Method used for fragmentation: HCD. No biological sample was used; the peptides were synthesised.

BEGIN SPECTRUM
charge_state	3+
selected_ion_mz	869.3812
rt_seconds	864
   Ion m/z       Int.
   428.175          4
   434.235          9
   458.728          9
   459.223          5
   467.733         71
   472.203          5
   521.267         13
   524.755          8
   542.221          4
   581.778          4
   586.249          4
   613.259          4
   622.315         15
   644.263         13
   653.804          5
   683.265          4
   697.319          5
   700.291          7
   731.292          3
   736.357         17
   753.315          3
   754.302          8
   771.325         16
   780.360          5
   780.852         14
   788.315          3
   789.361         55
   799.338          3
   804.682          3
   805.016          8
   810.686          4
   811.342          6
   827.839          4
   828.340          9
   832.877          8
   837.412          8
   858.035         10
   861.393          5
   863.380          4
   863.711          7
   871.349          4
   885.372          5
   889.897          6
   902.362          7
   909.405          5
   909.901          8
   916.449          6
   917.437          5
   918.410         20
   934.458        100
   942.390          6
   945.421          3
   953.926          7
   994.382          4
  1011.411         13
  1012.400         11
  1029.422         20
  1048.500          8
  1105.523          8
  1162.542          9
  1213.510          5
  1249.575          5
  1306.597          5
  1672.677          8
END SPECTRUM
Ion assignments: 934.458 (y9) | 467.733 (y9²⁺) | 789.361 (y17²⁺) | 1029.422 (b12) | 918.410 (y21²⁺) | 736.357 (y7) | 771.325 (b8) | 622.315 (y6) | 780.852 (y17-NH3²⁺) | 1011.411 (b12-H2O) | 521.267 (y5) | 1012.400 (b12-NH3) | 828.340 (b9) | 434.235 (y4) | 458.728 (y9-H2O²⁺) | 1162.542 (y12) | 909.901 (y21-NH3²⁺) | 832.877 (y18²⁺) | 837.412 (y8) | 524.755 (y10²⁺) | 1048.500 (y10) | 1105.523 (y11) | 1672.677 (b20) | 754.302 (b8-NH3) | 863.711 (precursor-NH3³⁺) | 953.926 (y22²⁺) | 700.291 (b7) | 916.449 (y9-H2O) | 942.390 (b11) | 889.897 (y20²⁺) | 780.360 (y17-H2O²⁺) | 1213.510 (b14) | 1306.597 (y14) | 917.437 (y9-NH3) | 697.319 (y15²⁺) | 653.804 (y14²⁺) | 459.223 (y9-NH3²⁺) | 885.372 (b10) | 861.393 (y19²⁺) | 472.203 (b5) | 909.405 (y21-H2O²⁺) | 1249.575 (y13) | 586.249 (b6) | 613.259 (internal-PSENNA) | 581.778 (y12²⁺) | 863.380 (precursor-H2O³⁺) | 683.265 (b7-NH3) | 428.175 (internal-PSEN) | 542.221 (internal-PSENN) | 945.421 (y22-NH3²⁺) | 753.315 (b8-H2O)
Candidate: ASPSENNAGGGSPSSGSGGNPTNTSGTTR
Estimated confidence: near certain, 99%
Modifications: none | Molecular formula: C99H160N36O47 | Calculated mass: 2605.1237 Da | Error: -0.7 ppm | Explained intensity: 89% | Residues the ladder does not order: A1-E5, P13-S14, G26-R29